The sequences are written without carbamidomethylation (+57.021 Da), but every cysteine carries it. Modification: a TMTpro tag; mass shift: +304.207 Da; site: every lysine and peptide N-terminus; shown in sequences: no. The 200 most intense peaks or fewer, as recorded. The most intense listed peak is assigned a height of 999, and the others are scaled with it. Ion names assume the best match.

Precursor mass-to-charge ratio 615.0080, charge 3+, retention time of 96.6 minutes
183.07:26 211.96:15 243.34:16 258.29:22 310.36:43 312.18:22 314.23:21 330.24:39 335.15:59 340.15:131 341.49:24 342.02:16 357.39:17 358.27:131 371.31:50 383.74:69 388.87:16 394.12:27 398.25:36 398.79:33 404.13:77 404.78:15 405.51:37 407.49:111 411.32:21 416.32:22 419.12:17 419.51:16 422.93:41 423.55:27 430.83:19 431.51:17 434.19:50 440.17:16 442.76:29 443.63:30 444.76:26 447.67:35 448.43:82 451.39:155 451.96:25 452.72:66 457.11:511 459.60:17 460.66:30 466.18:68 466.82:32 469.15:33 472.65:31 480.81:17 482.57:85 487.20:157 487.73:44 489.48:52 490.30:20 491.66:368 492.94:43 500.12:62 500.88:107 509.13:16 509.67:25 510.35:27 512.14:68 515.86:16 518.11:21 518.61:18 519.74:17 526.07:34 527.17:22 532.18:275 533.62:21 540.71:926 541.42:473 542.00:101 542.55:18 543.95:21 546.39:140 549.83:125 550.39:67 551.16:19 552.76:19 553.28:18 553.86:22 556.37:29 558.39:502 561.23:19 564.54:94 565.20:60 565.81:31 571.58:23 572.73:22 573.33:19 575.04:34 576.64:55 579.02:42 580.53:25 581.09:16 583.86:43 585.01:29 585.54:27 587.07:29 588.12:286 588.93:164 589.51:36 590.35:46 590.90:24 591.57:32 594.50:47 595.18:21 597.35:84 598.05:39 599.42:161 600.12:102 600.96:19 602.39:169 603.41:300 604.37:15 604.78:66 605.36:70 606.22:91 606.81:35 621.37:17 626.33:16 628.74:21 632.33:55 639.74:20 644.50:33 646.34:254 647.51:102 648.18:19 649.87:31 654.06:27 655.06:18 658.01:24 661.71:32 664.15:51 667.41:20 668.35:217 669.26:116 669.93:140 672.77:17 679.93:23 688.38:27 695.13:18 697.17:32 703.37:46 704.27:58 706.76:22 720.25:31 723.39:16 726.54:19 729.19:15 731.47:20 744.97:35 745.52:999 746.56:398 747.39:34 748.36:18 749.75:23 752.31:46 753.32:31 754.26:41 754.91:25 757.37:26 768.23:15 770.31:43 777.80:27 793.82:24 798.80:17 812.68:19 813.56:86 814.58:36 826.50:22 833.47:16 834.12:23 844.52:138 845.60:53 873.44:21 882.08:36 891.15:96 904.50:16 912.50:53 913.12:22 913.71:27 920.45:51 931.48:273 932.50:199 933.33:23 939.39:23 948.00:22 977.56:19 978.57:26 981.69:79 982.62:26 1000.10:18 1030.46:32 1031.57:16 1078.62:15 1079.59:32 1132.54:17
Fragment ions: 335.15 y2 +CR, 646.34 y5 +D[Dehydrated]LT, 745.52 y6 +V, 844.52 y7 +V, 931.48 y8 +S, 602.39 b3 +VPT, 813.56 b5 +PN, 407.49 b5(2+), 912.50 b6 +V, 549.83 b8(2+) +SV, 599.42 b9(2+) +V, 491.66 b7-H2O(2+), 540.71 b8-H2O(2+), 457.11 b6(2+) or y8-H2O(2+), 647.51 y5 isotope, 746.56 y6 isotope, 814.58 b5 isotope, 845.60 y7 isotope, 932.50 y8 isotope
First choice: VPTPNVSVVD[Dehydrated]LTCR - 0.85
Mods: dehydration on D10
Molecular formula: C74[13C]7H136N20[15N]2O24S
Monoisotopic mass: 1841.9994 Da
Mass error: +1.5 ppm
Precursor neutral mass: 1842.002 Da

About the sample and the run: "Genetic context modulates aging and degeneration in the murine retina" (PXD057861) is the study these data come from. Sample origin: Mus musculus. Recorded for this sample: material: retina; mixed conditions: nine mouse strains at 4, 12 and 18 months, both sexes, plus pooled carrier channel. The proteins underwent trypsin digestion. Setup: Orbitrap Eclipse, CID. Fragment tolerance: 0.5 m/z.